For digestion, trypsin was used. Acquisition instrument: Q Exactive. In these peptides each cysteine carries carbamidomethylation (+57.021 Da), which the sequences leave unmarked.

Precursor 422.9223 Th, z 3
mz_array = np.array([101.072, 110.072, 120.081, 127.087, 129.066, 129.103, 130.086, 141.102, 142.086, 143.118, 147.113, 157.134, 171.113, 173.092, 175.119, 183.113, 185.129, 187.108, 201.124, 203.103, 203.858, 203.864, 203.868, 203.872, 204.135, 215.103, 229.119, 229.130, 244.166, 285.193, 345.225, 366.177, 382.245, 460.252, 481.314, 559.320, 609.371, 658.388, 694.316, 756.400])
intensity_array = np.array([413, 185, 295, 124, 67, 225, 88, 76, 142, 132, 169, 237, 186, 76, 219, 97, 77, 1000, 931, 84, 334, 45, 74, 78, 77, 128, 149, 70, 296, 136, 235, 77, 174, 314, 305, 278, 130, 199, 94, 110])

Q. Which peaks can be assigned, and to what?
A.
175.119	y_1 +R
345.225	y_3 +VA
460.252	y_4 +D
559.320	y_5 +V
658.388	y_6 +V
285.193	b_3 +KGV
382.245	b_4 +P
481.314	b_5 +V
609.371	b_6 +Q
229.130	y_2-NH3
183.113	b_4-NH3^2
101.072	imm Q

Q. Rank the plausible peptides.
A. KGVPVQVVDVAR (0.99)

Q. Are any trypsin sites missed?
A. 1 in total, after K1.